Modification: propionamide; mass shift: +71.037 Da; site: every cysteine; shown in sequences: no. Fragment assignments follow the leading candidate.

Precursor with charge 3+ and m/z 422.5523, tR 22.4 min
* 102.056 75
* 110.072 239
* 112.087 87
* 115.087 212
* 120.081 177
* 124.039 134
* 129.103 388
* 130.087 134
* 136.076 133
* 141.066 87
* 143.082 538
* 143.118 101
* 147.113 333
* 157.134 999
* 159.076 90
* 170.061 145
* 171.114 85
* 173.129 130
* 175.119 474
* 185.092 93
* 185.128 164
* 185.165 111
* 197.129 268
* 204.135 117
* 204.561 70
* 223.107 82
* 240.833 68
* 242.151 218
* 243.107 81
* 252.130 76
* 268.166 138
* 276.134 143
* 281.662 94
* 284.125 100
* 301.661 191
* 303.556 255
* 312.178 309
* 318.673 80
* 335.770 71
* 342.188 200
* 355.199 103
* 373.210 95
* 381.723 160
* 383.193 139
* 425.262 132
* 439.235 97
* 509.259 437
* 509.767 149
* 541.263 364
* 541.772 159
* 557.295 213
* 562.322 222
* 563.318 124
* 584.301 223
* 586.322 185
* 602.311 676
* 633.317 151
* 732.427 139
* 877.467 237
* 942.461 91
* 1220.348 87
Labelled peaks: 110.072 (imm. H), 112.087 (imm. R-NH3), 157.134 (a2+), 175.119 (y1+), 185.128 (b2+), 242.151 (b3+), 281.662 (y4++), 312.178 (y2+), 373.210 (y6-NH3++), 381.723 (y6++), 425.262 (y3+), 439.235 (y7++), 541.263 (y9++), 562.322 (y4+), 877.467 (y7+)
Peptide call: ALGM(ox)DTVHIHR [99%]
PTMs: oxidation on M4
Elemental formula: C53H88N18O16S
Calculated monoisotopic mass: 1264.6346 Da
Bonds covered: 8 of 10
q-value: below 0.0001
Organism: Bos taurus

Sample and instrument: The sample was obtained from Bos taurus. Conditions of this sample: strain: German Holstein; material: kidney cortex and medulla; medium: total mixed ration, 15% crude protein. Enzyme: trypsin. Tandem mass spectra were obtained on Q Exactive HF.